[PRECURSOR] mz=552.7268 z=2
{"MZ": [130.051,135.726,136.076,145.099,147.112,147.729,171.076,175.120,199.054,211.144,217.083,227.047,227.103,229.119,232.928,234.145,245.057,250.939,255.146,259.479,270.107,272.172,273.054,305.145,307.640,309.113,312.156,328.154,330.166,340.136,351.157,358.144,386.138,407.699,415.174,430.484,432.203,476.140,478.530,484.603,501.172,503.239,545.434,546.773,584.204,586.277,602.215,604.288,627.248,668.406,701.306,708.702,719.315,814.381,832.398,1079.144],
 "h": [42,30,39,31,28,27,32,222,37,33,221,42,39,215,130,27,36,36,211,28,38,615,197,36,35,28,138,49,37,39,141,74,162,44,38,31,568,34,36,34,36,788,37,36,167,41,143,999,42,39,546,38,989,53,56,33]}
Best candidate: C(+39.99)ELDTAC(+57.02)PR [75%]
Neutral mass: 1103.439 Da
What each peak is: {"y(1)": 175.120, "y(2)": 272.172, "y(3)": 432.203, "y(4)": 503.239, "y(5)": 604.288, "y(6)": 719.315, "y(7)": 832.398, "b(2)": 273.054, "b(3)": 386.138, "b(5)": 602.215, "y(2)-NH3": 255.146, "y(3)-NH3": 415.174, "y(5)-H2O": 586.277, "y(6)-H2O": 701.306, "y(6)-H2O++": 351.157, "y(7)-H2O": 814.381, "y(7)-H2O++": 407.699, "b(5)-H2O": 584.204, "a(2)": 245.057, "a(3)": 358.144, "internal DT": 217.083, "internal LD": 229.119, "internal LDT-H2O": 312.156, "internal LDT": 330.166}

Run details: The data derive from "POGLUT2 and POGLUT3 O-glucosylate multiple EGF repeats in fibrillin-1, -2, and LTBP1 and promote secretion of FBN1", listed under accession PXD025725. Biological source: Homo sapiens. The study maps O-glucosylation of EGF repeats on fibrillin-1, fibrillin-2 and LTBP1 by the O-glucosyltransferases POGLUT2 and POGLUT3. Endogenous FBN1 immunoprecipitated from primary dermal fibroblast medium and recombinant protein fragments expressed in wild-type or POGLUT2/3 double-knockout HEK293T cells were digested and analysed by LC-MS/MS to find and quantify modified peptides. Purified proteins reduced (TCEP/urea), alkylated with iodoacetamide, trypsin digested, ZipTip C18 desalted; nano-LC on EasySpray PepMap C18, 30 min gradient, Q Exactive positive mode, top-10 HCD DDA. Conditions of this sample: strain: HEK293T; material: recombinant protein purified from conditioned medium; genotype: wild type; protein: FBN2 N-terminal fragment. The protein sample was treated with trypsin for digestion. The instrument in this experiment was Q Exactive; ions were fragmented by HCD.